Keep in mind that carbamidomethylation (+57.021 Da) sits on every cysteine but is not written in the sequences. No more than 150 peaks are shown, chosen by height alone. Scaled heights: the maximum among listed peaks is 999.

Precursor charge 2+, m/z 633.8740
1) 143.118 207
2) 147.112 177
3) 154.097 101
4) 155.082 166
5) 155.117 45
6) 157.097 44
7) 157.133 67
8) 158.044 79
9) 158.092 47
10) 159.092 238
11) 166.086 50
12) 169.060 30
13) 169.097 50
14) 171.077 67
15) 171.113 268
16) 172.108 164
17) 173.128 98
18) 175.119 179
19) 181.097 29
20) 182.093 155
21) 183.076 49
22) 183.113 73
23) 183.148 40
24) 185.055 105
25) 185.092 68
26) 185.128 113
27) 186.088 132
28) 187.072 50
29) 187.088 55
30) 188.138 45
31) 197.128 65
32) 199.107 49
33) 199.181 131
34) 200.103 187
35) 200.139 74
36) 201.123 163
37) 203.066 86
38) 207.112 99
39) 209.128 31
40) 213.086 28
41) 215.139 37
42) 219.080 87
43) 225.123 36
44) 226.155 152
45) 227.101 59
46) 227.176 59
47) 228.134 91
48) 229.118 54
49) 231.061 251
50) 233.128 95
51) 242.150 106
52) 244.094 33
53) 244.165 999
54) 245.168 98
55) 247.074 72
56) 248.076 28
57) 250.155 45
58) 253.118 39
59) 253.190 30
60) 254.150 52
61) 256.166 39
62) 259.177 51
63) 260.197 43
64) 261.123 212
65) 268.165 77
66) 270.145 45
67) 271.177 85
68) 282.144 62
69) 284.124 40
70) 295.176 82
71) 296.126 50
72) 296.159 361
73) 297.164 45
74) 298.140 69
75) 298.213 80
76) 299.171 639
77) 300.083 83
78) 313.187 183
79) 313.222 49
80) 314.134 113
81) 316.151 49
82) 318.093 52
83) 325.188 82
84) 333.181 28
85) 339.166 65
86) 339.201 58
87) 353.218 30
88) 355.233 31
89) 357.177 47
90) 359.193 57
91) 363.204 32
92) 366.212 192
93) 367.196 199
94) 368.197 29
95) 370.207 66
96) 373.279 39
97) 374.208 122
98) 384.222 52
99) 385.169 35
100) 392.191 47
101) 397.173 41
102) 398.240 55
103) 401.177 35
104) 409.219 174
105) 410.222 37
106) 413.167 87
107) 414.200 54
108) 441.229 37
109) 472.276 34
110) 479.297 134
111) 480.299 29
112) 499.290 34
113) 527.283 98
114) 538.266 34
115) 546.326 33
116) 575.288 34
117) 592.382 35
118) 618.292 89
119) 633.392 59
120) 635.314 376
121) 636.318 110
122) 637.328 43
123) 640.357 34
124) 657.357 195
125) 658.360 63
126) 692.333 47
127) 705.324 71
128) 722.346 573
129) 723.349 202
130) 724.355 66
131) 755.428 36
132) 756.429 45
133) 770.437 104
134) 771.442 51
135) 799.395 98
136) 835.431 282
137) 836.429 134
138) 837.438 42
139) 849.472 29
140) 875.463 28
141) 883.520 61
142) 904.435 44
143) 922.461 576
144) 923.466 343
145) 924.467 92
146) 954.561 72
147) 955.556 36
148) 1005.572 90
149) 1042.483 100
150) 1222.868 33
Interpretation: QALALIGQLDPK (99%)
Theoretical neutral mass: 1265.7343 Da
Error: -0.7 ppm
Intensity explained: 33%
Taxon: Madurella mycetomatis
Explained peaks: 147.112: y1 | 244.165: y2 | 359.193: y3 | 472.276: y4 | 657.357: y6 | 770.437: y7 | 883.520: y8 | 954.561: y9 | 200.103: b2 | 313.187: b3 | 384.222: b4 | 226.155: y2-H2O | 182.093: b2-H2O | 183.076: b2-NH3 | 295.176: b3-H2O | 296.159: b3-NH3 | 366.212: b4-H2O | 367.196: b4-NH3 | 479.297: b5-H2O | 592.382: b6-H2O | 1005.572: b10-H2O | 172.108: a2 | 256.166: internal-ALA | 298.213: internal-LAL | 299.171: internal-IGQ | 355.233: internal-ALIG | 357.177: internal-QLD | 414.200: internal-GQLD | 245.168: y2 M+1 | 297.164: b3-NH3 M+1 | 368.197: b4-NH3 M+1 | 480.299: b5-H2O M+1 | 658.360: y6 M+1 | 771.442: y7 M+1 | 955.556: y9 M+1

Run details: The origin of the sample is Madurella mycetomatis. Sample details: strain: MM55; material: mycelia; treatment: iron limitation; time: 7 days; medium: iron-deplete yeast nitrogen base with glucose and glutamine, pH 6.5; extract: SDS lysate, FASP tryptic digest. For digestion, trypsin was used. Mass spectrometer: Q Exactive. Fragmentation method: HCD.